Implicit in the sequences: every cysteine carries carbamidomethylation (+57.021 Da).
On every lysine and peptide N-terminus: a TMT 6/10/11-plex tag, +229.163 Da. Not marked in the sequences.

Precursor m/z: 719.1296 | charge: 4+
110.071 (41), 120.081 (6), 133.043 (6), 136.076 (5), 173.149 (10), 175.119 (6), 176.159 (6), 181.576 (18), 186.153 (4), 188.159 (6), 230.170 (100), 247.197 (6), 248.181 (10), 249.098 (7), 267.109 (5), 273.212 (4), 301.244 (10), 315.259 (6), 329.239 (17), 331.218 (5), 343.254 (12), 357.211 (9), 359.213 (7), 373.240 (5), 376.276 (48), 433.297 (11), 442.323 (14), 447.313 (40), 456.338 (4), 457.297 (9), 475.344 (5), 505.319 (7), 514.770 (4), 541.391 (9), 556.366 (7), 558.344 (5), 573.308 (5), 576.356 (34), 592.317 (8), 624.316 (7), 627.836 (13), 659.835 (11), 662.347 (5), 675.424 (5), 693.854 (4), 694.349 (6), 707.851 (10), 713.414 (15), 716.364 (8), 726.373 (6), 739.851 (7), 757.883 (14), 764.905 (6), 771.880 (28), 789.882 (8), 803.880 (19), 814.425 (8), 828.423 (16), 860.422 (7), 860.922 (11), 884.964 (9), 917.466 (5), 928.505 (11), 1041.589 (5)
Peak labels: y1 +K 376.28; y2 +A 447.31; y3 +E 576.36; y4 +H 713.41; y4++ 357.21; y6 +SQ 928.51; y7 +I 1041.59; b9++ 624.32; b10++ +A 659.84; b11++ +C 739.85; b12++ +Q 803.88; b13++ +L 860.42; y3-H2O 558.34; H immonium 110.07; C(cam) immonium 133.04; tag ion 230.17; b13++ 13C 860.92
Proposed peptide: M[+15.9949]NASERELAACQLLISQHEAK (confident)
Mods: oxidation on M1 | Formula: C115[13C]8H207N33[15N]2O39S2 | Error: -1.7 ppm | Backbone bonds with an ion: 11 of 20 | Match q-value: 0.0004 | Order taken from the database: M1-A9, S16-Q17

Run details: Sample: Mus musculus. Experimental condition: strain: C57BL/6J background; material: hippocampus; time: postnatal day 20; extract: total proteome (phospho-enrichment flow-through), high-pH reversed-phase fraction; tmt mix: 5 control and 5 Ndr1/2 double knockout hippocampi; fraction: high-pH fraction 4. enzyme=trypsin. Acquisition details: instrument Orbitrap Eclipse, fragmentation HCD.